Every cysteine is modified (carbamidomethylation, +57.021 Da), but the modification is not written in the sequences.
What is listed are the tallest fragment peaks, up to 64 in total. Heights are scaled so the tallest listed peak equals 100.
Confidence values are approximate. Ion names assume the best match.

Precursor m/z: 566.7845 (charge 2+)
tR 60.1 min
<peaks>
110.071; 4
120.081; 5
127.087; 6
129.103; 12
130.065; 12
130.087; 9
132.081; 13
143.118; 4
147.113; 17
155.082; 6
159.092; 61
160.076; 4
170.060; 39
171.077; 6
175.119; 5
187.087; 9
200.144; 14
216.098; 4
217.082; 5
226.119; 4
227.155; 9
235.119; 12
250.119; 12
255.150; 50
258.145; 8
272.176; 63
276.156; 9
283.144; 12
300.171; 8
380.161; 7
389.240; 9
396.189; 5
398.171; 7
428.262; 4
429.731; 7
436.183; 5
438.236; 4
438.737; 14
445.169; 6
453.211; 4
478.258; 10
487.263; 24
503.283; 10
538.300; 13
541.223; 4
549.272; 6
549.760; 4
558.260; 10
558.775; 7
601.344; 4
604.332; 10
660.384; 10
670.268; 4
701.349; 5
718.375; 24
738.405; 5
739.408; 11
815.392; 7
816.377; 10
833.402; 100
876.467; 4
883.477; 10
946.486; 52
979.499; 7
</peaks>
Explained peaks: y1 +K (147.113) | y2 +E (276.156) | y3 +L (389.240) | y4 +N (503.283) | y5 +T (604.332) | y6 +N (718.375) | y7 +D (833.402) | y8 +L (946.486) | b2 +WL (300.171) | y1-H2O (129.103) | y1-NH3 (130.087) | y2-H2O (258.145) | y6-NH3 (701.349) | y7-H2O (815.392) | y7-NH3 (816.377) | a2 (272.176) | internal NT (216.098) | internal DNTN (445.169) | imm(W) (159.092)
Rank 1: WLDNTNLEK - very strong
Calculated mass: 1131.5560 Da
Bond coverage: 8 of 8
Species: Homo sapiens
Measured neutral mass: 1131.554 Da

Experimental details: The sample material stems from Homo sapiens. Sample details: material: intervertebral disc; extract: 4M guanidine hydrochloride extract, tryptic peptides; fraction: high pH reversed-phase fraction 2. Proteins were digested with trypsin. Precursors were fragmented using HCD; instrument: Orbitrap Fusion Lumos.